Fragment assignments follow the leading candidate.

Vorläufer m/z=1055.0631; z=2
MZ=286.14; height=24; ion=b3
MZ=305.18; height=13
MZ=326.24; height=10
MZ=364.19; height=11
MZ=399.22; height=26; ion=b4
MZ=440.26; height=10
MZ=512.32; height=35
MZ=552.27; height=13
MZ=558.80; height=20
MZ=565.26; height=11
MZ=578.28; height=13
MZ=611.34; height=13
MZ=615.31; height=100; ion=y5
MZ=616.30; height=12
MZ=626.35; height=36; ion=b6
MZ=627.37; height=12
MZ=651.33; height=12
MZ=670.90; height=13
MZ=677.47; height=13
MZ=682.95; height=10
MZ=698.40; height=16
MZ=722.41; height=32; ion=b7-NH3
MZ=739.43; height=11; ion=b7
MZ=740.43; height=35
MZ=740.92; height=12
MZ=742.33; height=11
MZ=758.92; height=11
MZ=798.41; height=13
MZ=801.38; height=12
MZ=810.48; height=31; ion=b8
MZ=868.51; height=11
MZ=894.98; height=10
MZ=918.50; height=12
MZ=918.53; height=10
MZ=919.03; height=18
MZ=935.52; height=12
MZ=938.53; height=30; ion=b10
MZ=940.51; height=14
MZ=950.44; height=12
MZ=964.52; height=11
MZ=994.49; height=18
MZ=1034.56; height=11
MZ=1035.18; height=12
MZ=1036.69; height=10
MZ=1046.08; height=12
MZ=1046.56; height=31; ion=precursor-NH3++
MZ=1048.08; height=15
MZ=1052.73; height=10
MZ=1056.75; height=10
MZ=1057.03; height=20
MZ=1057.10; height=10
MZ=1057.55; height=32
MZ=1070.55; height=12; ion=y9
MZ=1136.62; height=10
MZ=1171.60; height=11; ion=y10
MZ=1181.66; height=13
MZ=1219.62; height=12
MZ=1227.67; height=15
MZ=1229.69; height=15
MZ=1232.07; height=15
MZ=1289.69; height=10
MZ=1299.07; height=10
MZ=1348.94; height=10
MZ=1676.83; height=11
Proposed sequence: DGLILNIAGATINDLPVDER
Posterior probability: 90%
Elemental formula: C91H153N25O32
Calculated mass: 2108.1113 Da
Precursor error: +0.1 ppm
Share of listed intensity explained: 32%
Bonds covered: 8 of 19
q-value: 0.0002
Organism: Bos taurus
Precursor neutral mass: 2108.112 Da
Residues the ladder does not order: D1-L3, L5-N6, G9-A10, I12-L15, P16-R20

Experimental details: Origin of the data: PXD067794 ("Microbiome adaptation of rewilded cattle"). Source species: Bos taurus. Experimental condition: material: feces; setting: rewilded free-ranging herd, forest and coastal foraging; extract: microbial cell protein, in-gel tryptic digest. Digested with trypsin. Instrument = timsTOF Pro.